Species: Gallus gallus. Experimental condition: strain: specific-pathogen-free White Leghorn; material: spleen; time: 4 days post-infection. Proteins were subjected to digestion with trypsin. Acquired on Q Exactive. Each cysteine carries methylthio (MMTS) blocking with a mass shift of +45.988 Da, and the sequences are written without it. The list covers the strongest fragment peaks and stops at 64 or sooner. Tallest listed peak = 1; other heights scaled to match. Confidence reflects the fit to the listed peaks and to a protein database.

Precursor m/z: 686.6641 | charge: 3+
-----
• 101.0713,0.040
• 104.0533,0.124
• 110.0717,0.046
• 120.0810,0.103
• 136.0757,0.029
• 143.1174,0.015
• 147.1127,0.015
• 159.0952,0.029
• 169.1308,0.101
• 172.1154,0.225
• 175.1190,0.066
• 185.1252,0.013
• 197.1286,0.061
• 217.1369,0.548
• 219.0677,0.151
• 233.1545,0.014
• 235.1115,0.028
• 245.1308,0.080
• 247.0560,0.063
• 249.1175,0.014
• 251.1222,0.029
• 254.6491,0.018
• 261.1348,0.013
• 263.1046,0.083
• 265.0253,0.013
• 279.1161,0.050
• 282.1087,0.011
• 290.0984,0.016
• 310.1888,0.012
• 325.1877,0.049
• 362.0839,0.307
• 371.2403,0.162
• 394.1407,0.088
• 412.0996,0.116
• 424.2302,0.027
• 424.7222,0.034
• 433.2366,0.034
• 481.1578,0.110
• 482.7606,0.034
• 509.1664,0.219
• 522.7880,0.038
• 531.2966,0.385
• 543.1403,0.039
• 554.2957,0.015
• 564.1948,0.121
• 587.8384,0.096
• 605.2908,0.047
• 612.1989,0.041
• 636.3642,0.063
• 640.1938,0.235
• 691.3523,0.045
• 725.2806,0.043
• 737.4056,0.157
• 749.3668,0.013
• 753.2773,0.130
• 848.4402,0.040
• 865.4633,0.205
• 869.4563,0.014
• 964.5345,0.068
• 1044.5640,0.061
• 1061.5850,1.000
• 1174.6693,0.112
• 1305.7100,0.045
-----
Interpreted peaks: y(1) = 175.1190; y(3) = 371.2403; y(5) = 636.3642; y(6) = 737.4056; y(7) = 865.4633; y(7)(2+) = 433.2366; y(8) = 964.5345; y(9) = 1061.5850; y(9)(2+) = 531.2966; y(10) = 1174.6693; y(10)(2+) = 587.8384; y(11) = 1305.7100; y(15)(3+) = 605.2908; b(2) = 245.1308; b(6) = 753.2773; y(7)-NH3 = 848.4402; y(7)-H2O(2+) = 424.2302; y(7)-NH3(2+) = 424.7222; y(9)-NH3 = 1044.5640; y(9)-NH3(2+) = 522.7880; a(2) = 217.1369; a(6) = 725.2806; int PV = 197.1286; int PC = 247.0560; int FM-CO = 251.1222; int DF = 263.1046; int FM = 279.1161; int PVQ = 325.1877; int PCD = 362.0839; int DFM = 394.1407; int CDF = 412.0996; int CDFM = 543.1403; int PVQTQ = 554.2957; int PCDFM = 640.1938; int PVQTQH = 691.3523; imm. Q = 101.0713; imm. M = 104.0533; imm. H = 110.0717; imm. F = 120.0810
Possible identities:
- MIPCDFMIPVQTQHPVR [0.99]
Formula: C90H144N24O23S4
Matched intensity: 80%
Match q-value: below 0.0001
Residues the ladder does not order: M1-I2, P3-F6, Q13-H14, P15-V16